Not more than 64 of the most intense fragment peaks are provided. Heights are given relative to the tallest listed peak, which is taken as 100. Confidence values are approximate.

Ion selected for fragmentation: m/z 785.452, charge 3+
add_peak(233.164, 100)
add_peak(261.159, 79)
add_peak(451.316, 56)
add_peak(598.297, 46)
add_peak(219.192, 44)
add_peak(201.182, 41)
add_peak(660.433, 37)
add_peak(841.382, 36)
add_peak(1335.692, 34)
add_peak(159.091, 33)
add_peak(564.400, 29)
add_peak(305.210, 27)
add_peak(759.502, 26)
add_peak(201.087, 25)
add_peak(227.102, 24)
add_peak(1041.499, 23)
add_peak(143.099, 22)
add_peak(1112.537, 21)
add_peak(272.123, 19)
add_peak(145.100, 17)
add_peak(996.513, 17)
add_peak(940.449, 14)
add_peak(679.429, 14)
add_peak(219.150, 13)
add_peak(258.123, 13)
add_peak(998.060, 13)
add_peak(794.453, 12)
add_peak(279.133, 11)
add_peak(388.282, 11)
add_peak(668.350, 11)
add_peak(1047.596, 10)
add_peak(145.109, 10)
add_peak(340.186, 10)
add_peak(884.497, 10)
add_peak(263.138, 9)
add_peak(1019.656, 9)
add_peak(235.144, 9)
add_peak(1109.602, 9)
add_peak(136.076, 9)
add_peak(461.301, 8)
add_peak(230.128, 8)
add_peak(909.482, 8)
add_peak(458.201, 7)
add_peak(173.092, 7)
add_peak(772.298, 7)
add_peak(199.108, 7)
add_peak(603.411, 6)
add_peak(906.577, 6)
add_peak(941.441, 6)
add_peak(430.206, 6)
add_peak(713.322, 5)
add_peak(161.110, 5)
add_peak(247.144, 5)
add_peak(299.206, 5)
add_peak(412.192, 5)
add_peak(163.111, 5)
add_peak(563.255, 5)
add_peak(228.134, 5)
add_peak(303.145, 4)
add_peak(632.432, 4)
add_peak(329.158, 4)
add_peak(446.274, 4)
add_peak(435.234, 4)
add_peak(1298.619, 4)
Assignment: IFVGGLK[iTRAQ8plex]PELSDDDIK[iTRAQ8plex]
Est. probability: 99%
Elemental formula: C93[13C]14H176N24[15N]2O32
Theoretical neutral mass: 2353.3354 Da
Backbone bonds with an ion: 11 of 15
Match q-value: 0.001
Source protein: RNA recognition motif (RRM) (C7M84_016437, A0A3R7LX65)
Residues: 139-154
Species: Penaeus vannamei
Observed mass: 2353.334 Da
Peak annotations: y1 451.316; y2 564.400; y3 679.429; y4 794.453; y5 909.482; y6 996.513; y7 1109.602; y9 1335.692; y9++ 668.350; y10++ 884.497; y13++ 998.060; y14++ 1047.596; b2 261.159; b7 1019.656; a2 233.164; GGL internal 228.134; PEL internal 340.186; GLK[iTRAQ8plex] internal 603.411; GGLK[iTRAQ8plex] internal 660.433; tag ion 305.210

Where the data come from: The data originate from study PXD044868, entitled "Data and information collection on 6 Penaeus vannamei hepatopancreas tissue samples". Organism(s): Penaeus vannamei. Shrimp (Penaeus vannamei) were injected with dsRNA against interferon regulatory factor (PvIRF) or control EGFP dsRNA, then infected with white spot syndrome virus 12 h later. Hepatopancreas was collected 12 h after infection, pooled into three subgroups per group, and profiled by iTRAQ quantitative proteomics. Sample details: material: hepatopancreas; treatment: white spot syndrome virus infection; time: 12 h post infection. Digested with trypsin. The instrument was Q Exactive HF.